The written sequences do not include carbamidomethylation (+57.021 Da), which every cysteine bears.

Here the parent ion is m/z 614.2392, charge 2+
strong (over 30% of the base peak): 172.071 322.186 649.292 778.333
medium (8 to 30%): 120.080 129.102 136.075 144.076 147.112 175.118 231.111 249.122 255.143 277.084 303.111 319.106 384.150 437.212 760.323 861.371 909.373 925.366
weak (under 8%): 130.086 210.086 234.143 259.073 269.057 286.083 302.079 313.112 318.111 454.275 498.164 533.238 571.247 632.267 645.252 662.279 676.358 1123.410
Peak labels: 175.118 [y1 +R]; 322.186 [y2 +F]; 437.212 [y3 +D]; 649.292 [y5 +PD]; 778.333 [y6 +E]; 909.373 [y7 +M]; 172.071 [b2 +NG]; 319.106 [b3 +M[Oxidation]]; 632.267 [y5-NH3]; 760.323 [y6-H2O]; 302.079 [b3-NH3]; 144.076 [a2]; 120.080 [Imm-F]
Leading candidate: NGM[Oxidation]MEPDDFR (65%); else NGMM[Oxidation]EPDDFR (35%)
Positional isomers that this scan does not fully resolve.
Source protein: Alpha-actinin-3 (Actn3, O88990)
Protein positions: 776-785
Taxon: Mus musculus

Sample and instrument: The analysed material came from Mus musculus. The digestion used trypsin. Spectra were acquired by HCD fragmentation; the instrument was Q Exactive HF.